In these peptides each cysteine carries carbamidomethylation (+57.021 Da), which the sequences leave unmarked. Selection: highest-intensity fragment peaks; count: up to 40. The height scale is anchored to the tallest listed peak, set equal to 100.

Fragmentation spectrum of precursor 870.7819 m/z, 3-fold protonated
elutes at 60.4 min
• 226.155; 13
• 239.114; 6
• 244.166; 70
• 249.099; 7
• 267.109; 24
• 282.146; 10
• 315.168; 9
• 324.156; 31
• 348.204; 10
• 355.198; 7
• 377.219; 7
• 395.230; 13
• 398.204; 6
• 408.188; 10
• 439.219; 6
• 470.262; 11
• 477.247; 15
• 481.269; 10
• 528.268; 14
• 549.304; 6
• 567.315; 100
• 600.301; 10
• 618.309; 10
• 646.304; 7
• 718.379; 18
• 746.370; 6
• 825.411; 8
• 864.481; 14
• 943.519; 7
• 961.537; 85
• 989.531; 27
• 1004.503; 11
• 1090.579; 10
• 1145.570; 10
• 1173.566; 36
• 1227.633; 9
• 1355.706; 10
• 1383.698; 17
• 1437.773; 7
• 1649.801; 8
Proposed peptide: KADTTTPT(fo)TIDPIHEPPSLPPEPK (confidence 15%); or KADTTTPTT(fo)IDPIHEPPSLPPEPK (confidence 15%)
The peaks do not settle the modification site.
Fragment annotation, assuming the first:
567.315	y5
961.537	y9
244.166	y2
1173.566	b11
324.156	int. EPP
267.109	int. HE
1383.698	b13
477.247	int. PIHE
864.481	y8
395.230	int. PPSL
226.155	y2-H2O
470.262	y4
282.146	int. PPS
1355.706	a13
600.301	b6-H2O
481.269	y9^2
1145.570	a11
348.204	int. PIH
1090.579	y10
618.309	b6
1227.633	y11
315.168	b3
1649.801	b15
825.411	b15^2
1437.773	y13
943.519	y9-H2O
355.198	y3-H2O
249.099	int. HE-H2O
549.304	y5-H2O
239.114	int. HE-CO
398.204	b4-H2O

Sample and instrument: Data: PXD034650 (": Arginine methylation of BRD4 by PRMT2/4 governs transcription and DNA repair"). organism=Homo sapiens. Experimental condition: strain: HEK293T; material: Myc-BRD4 immunoprecipitate gel band; genotype: overexpression of Myc-BRD4. Enzyme: trypsin. Instrument = Orbitrap Fusion Lumos; fragmentation = HCD.